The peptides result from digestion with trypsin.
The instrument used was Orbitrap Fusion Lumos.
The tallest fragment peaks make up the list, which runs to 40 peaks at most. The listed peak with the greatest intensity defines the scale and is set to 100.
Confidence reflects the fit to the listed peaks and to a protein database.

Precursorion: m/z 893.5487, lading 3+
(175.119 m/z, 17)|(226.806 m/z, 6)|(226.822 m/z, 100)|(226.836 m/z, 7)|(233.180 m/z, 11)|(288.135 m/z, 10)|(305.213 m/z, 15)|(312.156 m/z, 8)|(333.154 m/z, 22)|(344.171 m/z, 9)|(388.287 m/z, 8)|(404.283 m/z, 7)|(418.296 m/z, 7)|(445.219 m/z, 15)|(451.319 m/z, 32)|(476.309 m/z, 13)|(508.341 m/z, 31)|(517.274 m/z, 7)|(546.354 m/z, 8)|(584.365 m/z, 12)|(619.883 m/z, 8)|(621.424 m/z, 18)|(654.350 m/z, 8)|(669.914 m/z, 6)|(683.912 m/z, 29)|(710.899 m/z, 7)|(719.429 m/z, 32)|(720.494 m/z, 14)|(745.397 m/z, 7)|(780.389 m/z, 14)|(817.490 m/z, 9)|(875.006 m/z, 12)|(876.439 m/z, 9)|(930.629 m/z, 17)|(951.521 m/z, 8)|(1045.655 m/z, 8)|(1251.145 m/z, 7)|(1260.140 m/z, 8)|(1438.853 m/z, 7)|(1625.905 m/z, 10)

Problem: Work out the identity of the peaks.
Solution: y1 (451.319), y2 (508.341), y3 (621.424), y4 (720.494), y6 (930.629), y7 (1045.655), b5++ (584.365), b6++ (619.883), b7++ (683.912), b8++ (719.429), b10++ (817.490), b11++ (875.006), internal PVD (312.156), whole tag (305.213)

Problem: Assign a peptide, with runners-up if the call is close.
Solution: [TMTpro]-SK[TMTpro]Q[Deamidated]LTAQAPVDPIVLGK[TMTpro] (fairly high, 90%)

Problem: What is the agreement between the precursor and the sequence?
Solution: Calculated m/z: 893.5473; error: +1.6 ppm.

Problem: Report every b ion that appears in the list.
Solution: b5, b6, b7, b8, b10 and b11.

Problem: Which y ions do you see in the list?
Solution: y1, y2, y3, y4, y6 and y7.